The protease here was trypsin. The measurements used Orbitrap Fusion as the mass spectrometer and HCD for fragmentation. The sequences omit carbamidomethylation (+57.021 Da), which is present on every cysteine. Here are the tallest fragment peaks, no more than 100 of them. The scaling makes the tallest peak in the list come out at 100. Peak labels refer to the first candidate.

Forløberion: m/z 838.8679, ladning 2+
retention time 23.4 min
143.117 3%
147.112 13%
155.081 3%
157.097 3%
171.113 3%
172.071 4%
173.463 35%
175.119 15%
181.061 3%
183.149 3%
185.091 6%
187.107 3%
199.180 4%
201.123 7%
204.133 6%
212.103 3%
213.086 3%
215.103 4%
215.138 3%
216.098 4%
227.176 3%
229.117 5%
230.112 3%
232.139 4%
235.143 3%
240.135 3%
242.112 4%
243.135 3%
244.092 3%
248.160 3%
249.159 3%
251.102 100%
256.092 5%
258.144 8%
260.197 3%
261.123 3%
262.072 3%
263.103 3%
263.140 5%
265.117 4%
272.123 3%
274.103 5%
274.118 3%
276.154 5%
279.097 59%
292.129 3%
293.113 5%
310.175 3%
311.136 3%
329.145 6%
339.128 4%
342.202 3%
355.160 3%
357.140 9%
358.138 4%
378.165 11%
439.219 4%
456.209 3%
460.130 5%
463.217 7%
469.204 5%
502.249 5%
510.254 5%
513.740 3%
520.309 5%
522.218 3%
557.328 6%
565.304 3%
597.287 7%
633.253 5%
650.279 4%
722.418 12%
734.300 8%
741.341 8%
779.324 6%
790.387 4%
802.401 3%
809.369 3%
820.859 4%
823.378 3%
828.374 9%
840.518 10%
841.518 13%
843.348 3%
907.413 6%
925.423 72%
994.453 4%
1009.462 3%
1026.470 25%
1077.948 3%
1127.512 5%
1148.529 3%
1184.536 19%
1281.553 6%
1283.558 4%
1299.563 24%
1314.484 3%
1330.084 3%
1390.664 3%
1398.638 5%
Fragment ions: y1 = 147.11, y2 = 276.15, y3 = 439.22, y4 = 510.25, y5 = 597.29, y10 = 1026.47, y10++ = 513.74, y11 = 1127.51, y12 = 1184.54, y13 = 1299.56, y13++ = 650.28, y14 = 1398.64, b2 = 279.10, b3 = 378.17, y2-H2O = 258.14, y13-H2O = 1281.55, b6-H2O = 633.25, a2 = 251.10, internal SP-CO = 157.10, internal SP = 185.09, internal VD-CO = 187.11, internal VD = 215.10, internal YV-CO = 235.14, internal PSG = 242.11, internal DGT-H2O = 256.09, internal YV = 263.14, internal YE-CO = 265.12, internal VDG = 272.12, internal DGT = 274.10, internal YE = 293.11, internal SPSG = 329.15
First choice: DYVDGTSPSGTSAYEK
Probability: 0.45
Lower-ranked matches: DYVDGSTPSGTSAYEK (0.25); another sequence or form (0.30)
Two adjacent residues could be the other way round.
Measured neutral mass: 1675.721 Da